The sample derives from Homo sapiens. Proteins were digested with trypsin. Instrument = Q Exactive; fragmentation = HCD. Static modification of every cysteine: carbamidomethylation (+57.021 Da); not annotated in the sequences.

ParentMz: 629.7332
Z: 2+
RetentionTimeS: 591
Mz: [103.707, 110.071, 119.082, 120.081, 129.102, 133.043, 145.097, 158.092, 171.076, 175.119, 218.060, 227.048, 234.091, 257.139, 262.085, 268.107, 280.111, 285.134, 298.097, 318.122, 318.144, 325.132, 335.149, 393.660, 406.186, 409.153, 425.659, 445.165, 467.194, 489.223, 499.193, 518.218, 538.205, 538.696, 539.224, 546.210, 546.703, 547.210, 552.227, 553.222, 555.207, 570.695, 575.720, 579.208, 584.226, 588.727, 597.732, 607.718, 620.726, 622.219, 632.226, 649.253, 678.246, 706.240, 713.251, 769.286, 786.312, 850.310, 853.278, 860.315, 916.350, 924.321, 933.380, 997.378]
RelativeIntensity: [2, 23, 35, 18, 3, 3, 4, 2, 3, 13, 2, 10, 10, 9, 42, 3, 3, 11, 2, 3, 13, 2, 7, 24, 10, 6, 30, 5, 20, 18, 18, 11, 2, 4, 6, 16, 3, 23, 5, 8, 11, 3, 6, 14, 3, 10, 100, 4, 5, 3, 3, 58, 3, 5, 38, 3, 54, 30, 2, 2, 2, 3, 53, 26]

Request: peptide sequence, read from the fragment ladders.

The precursor m/z of 629.7332 at charge 2+ translates to a neutral mass of 1257.452 Da.

y series, reading in from the C-terminus, initial value water plus a proton (19.018):
y1 175.119: +156.101 = R
y2 335.149: +160.030 = C(+57.02)
y3 406.186: +71.037 = A
y4 553.222: +147.036 = M(+15.99)
y5 713.251: +160.029 = C(+57.02)
y6 850.310: +137.059 = H
y7 997.378: +147.068 = F
Subtract the last y ion from the whole peptide (MH+): 261.08 = possibly C(+57.02) + T, or M(+15.99) + N (order not shown)

Beginning at a proton (1.007), read the b ions from the N-terminus:
b2 262.085: +261.078 = possibly C(+57.02) + T, or M(+15.99) + N (order not shown)
b3 409.153: +147.068 = F
b4 546.210: +137.057 = H
b5 706.240: +160.030 = C(+57.02)
b6 853.278: +147.038 = M(+15.99)
b7 924.321: +71.043 = A
From: last b ion; to: whole peptide (MH+ - H2O); difference: 316.13 = possibly C(+57.02) + R (order not shown)

Result: [261.078]FHCM[Oxidation]ACR, incomplete where a mass is shown.

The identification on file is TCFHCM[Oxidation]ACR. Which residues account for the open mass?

261.078 = TC[Carbamidomethyl] (calculated 261.078)
Peptide mass: 1257.451 Da (calculated).

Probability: 0.99
Matched peaks:
mz,ion
110.071,immonium H
120.081,immonium F
133.043,immonium C(cam)
158.092,y1-NH3
175.119,y1
234.091,a2
262.085,b2
318.122,y2-NH3
335.149,y2
393.660,y6-CH4SO++
406.186,y3
409.153,b3
425.659,y6++
445.165,internal-CFH
467.194,y7-CH4SO++
489.223,y4-CH4SO
499.193,y7++
518.218,a4
546.210,b4
547.210,y8-CH4SO++
553.222,y4
570.695,y8-NH3++
579.208,y8++
597.732,parent-CH4SO++
620.726,parent-H2O++
649.253,y5-CH4SO
678.246,a5
706.240,b5
713.251,y5
786.312,y6-CH4SO
850.310,y6
853.278,b6
860.315,b7-CH4SO
924.321,b7
933.380,y7-CH4SO
997.378,y7